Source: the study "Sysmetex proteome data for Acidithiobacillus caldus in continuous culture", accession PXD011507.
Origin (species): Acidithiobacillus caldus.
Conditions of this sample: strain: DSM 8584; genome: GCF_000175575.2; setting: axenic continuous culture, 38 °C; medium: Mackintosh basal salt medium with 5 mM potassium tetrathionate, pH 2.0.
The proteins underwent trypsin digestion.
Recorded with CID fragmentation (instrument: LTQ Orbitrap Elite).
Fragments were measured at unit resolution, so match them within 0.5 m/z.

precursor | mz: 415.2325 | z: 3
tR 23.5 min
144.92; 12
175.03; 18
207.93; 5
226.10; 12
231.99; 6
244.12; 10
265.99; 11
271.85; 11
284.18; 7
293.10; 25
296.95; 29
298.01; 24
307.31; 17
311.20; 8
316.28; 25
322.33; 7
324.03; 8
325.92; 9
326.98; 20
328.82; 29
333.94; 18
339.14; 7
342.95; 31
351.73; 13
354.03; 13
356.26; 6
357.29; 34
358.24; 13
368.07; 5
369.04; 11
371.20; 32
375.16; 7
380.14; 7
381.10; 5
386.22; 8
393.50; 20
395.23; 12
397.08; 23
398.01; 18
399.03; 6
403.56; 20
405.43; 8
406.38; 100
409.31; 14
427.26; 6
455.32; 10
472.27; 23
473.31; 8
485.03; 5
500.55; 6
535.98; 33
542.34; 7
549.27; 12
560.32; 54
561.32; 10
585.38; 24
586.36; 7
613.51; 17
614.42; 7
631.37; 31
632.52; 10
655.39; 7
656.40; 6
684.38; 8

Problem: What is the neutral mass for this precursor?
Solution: Subtract 1.00728 from the m/z and multiply the result by 3: 1242.676 Da.

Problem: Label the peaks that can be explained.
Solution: 375.16 = y3, 560.32 = y5, 631.37 = y6, 316.28 = y6 2+, 351.73 = y7 2+, 395.23 = y8 2+, 356.26 = b3, 455.32 = b4, 271.85 = b5 2+, 684.38 = b7, 342.95 = b7 2+, 371.20 = b8 2+, 485.03 = b10 2+, 307.31 = b6 2+ or y6-H2O 2+, 409.31 = prec-H2O 3+, 561.32 = y5 isotope, 632.52 = y6 isotope

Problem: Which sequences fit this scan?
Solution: QRAVSAAGQVEK - confident, 99%